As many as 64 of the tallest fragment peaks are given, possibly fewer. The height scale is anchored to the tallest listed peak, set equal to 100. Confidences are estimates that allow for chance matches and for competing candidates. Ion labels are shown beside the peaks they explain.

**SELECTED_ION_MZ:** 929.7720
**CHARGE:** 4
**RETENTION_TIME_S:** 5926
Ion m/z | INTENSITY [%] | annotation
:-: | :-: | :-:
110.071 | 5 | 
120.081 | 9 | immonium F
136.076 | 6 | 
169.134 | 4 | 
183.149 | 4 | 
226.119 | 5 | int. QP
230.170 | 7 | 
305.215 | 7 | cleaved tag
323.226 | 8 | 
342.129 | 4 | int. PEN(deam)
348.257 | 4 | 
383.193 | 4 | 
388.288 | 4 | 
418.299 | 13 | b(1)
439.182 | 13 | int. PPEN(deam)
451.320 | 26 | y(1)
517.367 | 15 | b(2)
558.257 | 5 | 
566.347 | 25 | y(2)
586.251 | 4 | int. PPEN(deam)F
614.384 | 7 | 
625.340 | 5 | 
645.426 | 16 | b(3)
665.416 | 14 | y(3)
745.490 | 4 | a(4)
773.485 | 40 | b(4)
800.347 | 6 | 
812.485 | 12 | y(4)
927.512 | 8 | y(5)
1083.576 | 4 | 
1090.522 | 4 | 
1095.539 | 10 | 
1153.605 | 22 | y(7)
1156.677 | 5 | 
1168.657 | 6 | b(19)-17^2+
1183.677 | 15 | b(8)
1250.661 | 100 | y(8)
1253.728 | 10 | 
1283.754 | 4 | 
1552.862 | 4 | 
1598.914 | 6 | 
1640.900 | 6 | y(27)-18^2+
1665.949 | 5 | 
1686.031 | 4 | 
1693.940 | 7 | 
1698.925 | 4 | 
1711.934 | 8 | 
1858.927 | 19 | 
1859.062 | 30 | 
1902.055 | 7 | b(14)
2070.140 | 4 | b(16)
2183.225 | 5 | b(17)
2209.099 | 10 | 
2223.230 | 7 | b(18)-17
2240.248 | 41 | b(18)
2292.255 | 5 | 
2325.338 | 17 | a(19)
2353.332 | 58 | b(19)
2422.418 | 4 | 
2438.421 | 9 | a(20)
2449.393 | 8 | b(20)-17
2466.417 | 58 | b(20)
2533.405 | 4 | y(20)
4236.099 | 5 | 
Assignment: (tmtpro)-LVQQPQNASTFINRPALGILPPEN(deam)FVDK(tmtpro)
ID confidence: near certain, 99%
Molecular formula: C157[13C]14H273N39[15N]4O48
Backbone bonds with an ion: 17 of 27
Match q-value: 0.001
Residues whose order the peaks leave open: P5-A8, S9-R14, P15-A16, P22-E23

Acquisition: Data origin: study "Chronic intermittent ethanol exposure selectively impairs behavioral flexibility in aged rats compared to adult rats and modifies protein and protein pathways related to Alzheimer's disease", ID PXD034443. The sample comes from Rattus norvegicus. Recorded for this sample: material: hippocampus; time: young adult (8 weeks old at start); tmt mix: ethanol gavage and water gavage rats; fraction: 9. Enzymatic digestion was performed using trypsin. MS/MS acquired on Q Exactive HF.